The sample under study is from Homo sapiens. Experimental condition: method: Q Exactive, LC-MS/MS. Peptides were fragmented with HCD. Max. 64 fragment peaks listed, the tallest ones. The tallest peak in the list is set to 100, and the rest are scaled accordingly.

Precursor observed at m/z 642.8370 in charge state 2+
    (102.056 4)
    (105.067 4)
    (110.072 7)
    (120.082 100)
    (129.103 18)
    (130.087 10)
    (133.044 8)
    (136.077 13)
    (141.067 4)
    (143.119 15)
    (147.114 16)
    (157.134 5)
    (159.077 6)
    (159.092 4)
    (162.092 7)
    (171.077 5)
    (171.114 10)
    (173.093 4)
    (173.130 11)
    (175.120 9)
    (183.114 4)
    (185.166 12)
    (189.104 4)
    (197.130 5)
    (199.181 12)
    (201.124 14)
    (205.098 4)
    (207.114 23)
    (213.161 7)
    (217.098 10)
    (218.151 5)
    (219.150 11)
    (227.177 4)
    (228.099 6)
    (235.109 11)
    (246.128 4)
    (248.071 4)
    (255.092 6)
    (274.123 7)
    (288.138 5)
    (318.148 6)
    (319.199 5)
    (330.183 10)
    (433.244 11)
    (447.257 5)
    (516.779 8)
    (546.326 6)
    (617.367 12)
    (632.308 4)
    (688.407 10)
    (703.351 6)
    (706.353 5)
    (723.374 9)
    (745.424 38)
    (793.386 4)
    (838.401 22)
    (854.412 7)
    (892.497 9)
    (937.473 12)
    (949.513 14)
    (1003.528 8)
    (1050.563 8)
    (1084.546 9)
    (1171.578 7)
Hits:
1. FSTGFGAAINTAK (99%)
Mods: none | Cleavages seen: 11 of 12 | Species: Homo sapiens | Observed mass: 1283.659 Da
Ions assigned:
ion	m/z
Imm-F	120.08
y8	745.42
a2	207.11
y1-H2O	129.10
y1	147.11
y2-NH3	201.12
y10	949.51
y6	617.37
y4	433.24
b2	235.11
b2-H2O	217.10
y1-NH3	130.09
y7	688.41
y9	892.50
y11-H2O^2	516.78
y11	1050.56
b3-H2O	318.15
y5	546.33
int. TG	159.08
y3	319.20
y2	218.15
int. GF	205.10
int. TG-H2O	141.07
int. TA	173.09